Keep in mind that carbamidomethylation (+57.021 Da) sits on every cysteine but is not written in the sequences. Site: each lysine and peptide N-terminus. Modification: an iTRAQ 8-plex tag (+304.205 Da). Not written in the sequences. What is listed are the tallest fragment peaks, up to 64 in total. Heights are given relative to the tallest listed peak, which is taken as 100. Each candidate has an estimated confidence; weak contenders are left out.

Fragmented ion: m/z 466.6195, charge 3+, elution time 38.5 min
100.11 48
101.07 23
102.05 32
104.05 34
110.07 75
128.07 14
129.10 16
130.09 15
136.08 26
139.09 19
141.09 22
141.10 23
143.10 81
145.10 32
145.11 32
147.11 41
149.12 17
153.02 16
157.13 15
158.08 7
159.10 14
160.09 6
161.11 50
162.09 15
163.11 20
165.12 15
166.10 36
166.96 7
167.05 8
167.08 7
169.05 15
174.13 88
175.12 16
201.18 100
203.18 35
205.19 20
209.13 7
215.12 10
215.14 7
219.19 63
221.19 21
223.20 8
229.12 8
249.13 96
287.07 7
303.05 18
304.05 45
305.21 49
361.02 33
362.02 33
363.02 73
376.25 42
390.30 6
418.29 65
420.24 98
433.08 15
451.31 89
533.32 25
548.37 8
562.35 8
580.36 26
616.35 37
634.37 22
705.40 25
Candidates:
1) DITALEK [50%]
2) DITAIEK [50%]
Precursor neutral mass: 1396.837 Da
Peak labels (top candidate):
- imm(E), 102.05
- tag ion, 305.21
- b_1, 420.24
- y_1, 451.31
- b_2, 533.32
- y_2-H2O, 562.35
- y_2, 580.36
- b_3-H2O, 616.35
- b_3, 634.37
- b_4, 705.40

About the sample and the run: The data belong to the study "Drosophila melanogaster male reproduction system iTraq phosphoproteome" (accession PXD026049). This sample is of Drosophila melanogaster origin. Conditions of this sample: material: male reproductive system (testis, accessory gland, ejaculatory duct, ejaculatory bulb); extract: TiO2 phosphopeptide enrichment; mixed conditions: Wolbachia wMel-infected and uninfected males, 3 replicates each. The protease here was trypsin. Fragment spectra were generated by HCD and measured on Q Exactive HF.